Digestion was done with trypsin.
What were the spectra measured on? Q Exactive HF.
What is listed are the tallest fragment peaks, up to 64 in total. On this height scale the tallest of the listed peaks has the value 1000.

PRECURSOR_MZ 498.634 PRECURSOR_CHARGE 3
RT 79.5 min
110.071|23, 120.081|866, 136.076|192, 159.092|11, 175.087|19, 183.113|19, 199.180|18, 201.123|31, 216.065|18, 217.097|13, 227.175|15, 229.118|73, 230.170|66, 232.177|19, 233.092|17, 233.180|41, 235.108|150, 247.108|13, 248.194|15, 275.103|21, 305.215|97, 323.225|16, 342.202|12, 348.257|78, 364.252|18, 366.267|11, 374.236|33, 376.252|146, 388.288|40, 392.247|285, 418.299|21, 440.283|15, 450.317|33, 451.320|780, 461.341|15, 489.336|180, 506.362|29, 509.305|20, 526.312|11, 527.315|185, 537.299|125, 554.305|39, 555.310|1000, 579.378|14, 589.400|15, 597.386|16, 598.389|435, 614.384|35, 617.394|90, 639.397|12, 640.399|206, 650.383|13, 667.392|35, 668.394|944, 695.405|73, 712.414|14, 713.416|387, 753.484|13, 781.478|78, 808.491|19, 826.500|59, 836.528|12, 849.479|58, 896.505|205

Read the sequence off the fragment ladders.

The 3+ precursor ion, m/z 498.634, has neutral mass 1492.880 Da.

y series, C-terminal end first, starting from the mass of water plus a proton (19.018):
y1 451.320: +432.302 = K(+304.21)
y2 598.389: +147.069 = F
y3 713.416: +115.027 = D
y4 826.500: +113.084 = L/I
End of the y ladder to MH+: 667.39 = a gap, left open

Here is the b series, read from the N-terminus and starting from a proton (1.007):
b1 392.247: +391.240 = S with the terminal +304.21
b2 555.310: +163.063 = Y
b3 668.394: +113.084 = L/I
b4 781.478: +113.084 = L/I
b5 896.505: +115.027 = D
Last b -> MH+ - H2O (whole peptide): 579.37 = a gap that fits F + K(+304.21) (order open)

Assigned peptide (tmtpro)-SYLLDFK(tmtpro), theoretical mass 1492.879 Da. Note that the steps do not separate L from I.

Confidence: secure
Ion assignments: 451.320 = y_1, 598.389 = y_2, 713.416 = y_3, 826.500 = y_4, 392.247 = b_1, 555.310 = b_2, 668.394 = b_3, 781.478 = b_4, 896.505 = b_5, 695.405 = y_3-H2O, 808.491 = y_4-H2O, 537.299 = b_2-H2O, 650.383 = b_3-H2O, 364.252 = a_1, 527.315 = a_2, 640.399 = a_3, 753.484 = a_4, 199.180 = int(LL-CO), 201.123 = int(LD-CO), 227.175 = int(LL), 229.118 = int(LD), 342.202 = int(LLD), 120.081 = imm(F), 136.076 = imm(Y), 305.215 = whole tag